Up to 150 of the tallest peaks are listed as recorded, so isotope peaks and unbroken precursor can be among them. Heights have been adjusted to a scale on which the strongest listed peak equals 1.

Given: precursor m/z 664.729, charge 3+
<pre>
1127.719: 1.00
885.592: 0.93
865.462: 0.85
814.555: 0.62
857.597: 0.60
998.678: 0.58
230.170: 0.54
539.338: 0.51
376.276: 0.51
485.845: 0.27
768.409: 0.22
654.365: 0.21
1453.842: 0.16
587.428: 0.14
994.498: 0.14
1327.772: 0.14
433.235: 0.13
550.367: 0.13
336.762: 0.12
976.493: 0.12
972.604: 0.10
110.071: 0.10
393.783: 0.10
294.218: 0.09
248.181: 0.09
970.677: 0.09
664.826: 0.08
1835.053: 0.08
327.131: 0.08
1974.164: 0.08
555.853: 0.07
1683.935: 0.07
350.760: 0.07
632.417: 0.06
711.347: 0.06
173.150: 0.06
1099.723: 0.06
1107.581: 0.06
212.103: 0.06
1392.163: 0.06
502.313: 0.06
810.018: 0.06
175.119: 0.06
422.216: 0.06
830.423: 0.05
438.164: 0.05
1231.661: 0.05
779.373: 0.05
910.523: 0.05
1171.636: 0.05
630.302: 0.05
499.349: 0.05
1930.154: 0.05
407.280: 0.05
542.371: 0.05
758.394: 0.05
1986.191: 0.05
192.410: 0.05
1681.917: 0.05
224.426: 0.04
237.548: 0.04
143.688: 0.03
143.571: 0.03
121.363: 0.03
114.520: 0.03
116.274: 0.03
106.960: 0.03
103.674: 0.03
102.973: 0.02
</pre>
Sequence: (tmt)-K(tmt)LNAIEPNDYK(tmt) [0.99]
Monoisotopic mass: 1991.1660 Da; Matched intensity: 73%; Bond coverage: 10 of 10; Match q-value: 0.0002; Protein's organism: Canis lupus; Order taken from the database: none
Fragment matches: 1127.719 b6, 885.592 b4, 865.462 y5, 814.555 b3, 857.597 a4, 998.678 b5, 230.170 tag ion, 539.338 y2, 376.276 y1, 768.409 y4, 654.365 y3, 1453.842 b9, 587.428 b1, 994.498 y6, 433.235 y5++, 976.493 y6-H2O, 294.218 b1++, 970.677 a5, 327.131 internal-PND, 555.853 b6-NH3++, 350.760 b2++, 1099.723 a6, 1107.581 y7, 212.103 internal-PN

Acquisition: The sample is from Canis lupus familiaris. Experimental condition: strain: MDCK-II. Digestion: trypsin. The mass spectrometer was Orbitrap Fusion Lumos.